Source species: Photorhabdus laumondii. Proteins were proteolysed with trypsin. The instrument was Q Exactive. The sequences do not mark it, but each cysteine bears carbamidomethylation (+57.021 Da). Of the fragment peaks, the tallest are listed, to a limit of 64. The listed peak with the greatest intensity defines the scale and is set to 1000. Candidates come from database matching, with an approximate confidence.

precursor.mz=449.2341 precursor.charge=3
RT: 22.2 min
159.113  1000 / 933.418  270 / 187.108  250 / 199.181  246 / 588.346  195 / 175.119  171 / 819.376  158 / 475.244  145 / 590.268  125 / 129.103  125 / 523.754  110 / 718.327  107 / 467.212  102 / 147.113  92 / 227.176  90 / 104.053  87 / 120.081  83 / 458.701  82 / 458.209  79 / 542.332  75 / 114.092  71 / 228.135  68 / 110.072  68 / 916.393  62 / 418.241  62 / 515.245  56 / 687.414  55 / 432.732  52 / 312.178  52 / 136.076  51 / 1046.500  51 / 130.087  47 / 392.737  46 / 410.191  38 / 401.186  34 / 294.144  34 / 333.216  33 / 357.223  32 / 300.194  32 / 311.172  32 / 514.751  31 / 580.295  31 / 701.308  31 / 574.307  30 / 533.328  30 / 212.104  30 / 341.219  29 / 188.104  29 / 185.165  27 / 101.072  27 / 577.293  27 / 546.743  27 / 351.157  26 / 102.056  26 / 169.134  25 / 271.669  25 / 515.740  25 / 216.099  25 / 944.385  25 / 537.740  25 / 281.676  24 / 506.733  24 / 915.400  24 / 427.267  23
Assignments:
* 101.07 = immonium Q
* 110.07 = immonium H
* 136.08 = immonium Y
* 159.11 = a2+
* 175.12 = y1+
* 187.11 = b2+
* 188.10 = internal-NT-CO
* 199.18 = internal-IL-CO
* 216.10 = internal-NT
* 227.18 = internal-IL
* 228.14 = internal-LN
* 300.19 = b3+
* 312.18 = y2+
* 341.22 = internal-ILN
* 351.16 = y5-NH3++
* 401.19 = y6-H2O++
* 410.19 = y6++
* 458.70 = y7-NH3++
* 467.21 = y7++
* 475.24 = y3+
* 514.75 = y8-H2O++
* 515.25 = y8-NH3++
* 515.74 = y8-NH3++ iso1
* 523.75 = y8++
* 580.30 = y9++
* 590.27 = y4+
* 701.31 = y5-NH3+
* 718.33 = y5+
* 819.38 = y6+
* 915.40 = y7-H2O+
* 916.39 = y7-NH3+
* 933.42 = y7+
* 1046.50 = y8+
Top candidate: SVILNTQDYHR
Assignment confidence: almost certain, 99%
PTMs: none; Intensity explained: 70%; Backbone bonds with an ion: 9 of 10; Protein: YbaK/prolyl-tRNA synthetase associated domain-containing protein (GPY51_00595, A0A6L9JDV4); Protein positions: 117-127; Measured neutral mass: 1344.680 Da
Probable co-eluting peptide: NPVGLSGVR (2+, m/z 449.76): b2+ 212.10, b3+ 311.17, y4+ 418.24, y6+ 588.35, y7+ 687.41